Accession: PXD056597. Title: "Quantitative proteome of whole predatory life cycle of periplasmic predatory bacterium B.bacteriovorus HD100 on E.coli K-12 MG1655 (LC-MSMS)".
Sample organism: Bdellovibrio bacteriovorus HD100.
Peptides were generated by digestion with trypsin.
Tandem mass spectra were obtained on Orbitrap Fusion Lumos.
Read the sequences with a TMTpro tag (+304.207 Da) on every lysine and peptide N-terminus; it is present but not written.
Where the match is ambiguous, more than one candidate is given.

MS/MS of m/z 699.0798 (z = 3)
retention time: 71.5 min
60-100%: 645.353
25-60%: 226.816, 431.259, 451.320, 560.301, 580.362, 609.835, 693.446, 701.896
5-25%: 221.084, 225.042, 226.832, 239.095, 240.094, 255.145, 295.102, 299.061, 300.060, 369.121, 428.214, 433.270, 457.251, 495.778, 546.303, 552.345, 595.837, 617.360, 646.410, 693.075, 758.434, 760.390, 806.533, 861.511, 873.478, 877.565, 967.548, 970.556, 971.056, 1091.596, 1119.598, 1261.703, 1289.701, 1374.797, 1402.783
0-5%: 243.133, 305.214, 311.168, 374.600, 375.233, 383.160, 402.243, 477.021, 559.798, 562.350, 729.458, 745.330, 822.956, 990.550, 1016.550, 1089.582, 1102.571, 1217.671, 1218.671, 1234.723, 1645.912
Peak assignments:
645.353,b_9++
609.835,b_8++
560.301,b_7++
580.362,y_2
693.446,y_3
451.320,y_1
701.896,b_10++
431.259,b_5++
1289.701,b_9
1119.598,b_7
806.533,y_4
877.565,y_5
495.778,b_6++
861.511,b_5
1402.783,b_10
1261.703,a_9
1091.596,a_7
693.075,parent-H2O+++
758.434,b_11++
1374.797,a_10
243.133,int. LE
1218.671,b_8
822.956,b_12++
562.350,y_2-H2O
1102.571,b_7-NH3
1234.723,y_8
990.550,b_6
305.214,cleaved tag
729.458,b_4-NH3
Top hit: RALTDEEVALLEK (high)
Formula: C80[13C]14H161N19[15N]4O29; Precursor error: -0.3 ppm; Bond coverage: 8 of 12; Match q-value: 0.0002; From protein: Bacterial transferase family protein (Bd2082, Q6MLD0); Protein's organism: Bdellovibrio bacteriovorus; Neutral mass: 2094.218 Da; Order not shown by the fragments: R1-D5